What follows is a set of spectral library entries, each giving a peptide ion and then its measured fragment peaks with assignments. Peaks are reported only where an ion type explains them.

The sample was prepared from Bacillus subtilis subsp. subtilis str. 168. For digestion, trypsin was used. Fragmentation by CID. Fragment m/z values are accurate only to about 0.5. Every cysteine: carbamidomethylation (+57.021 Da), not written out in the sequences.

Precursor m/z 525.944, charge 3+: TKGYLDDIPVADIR
288.21/198 (y2); 335.79/999 (y6++); 397.32/71 (b7++); 403.33/27 (y3); 444.79/36 (b8-H2O++); 453.73/202 (b8++); 474.35/192 (y4); 475.44/27 (y4 13C); 502.54/67 (b9++); 507.36/20 (y9++);
552.01/41 (b10++); 573.43/103 (y5); 574.40/23 (y5 13C); 587.57/21 (b11++); 645.10/41 (b12++); 670.47/620 (y6); 671.48/155 (y6 13C); 678.44/21 (b6); 793.42/180 (b7); 794.44/49 (b7 13C);
906.56/500 (b8); 907.54/160 (b8 13C)
How sure: 90%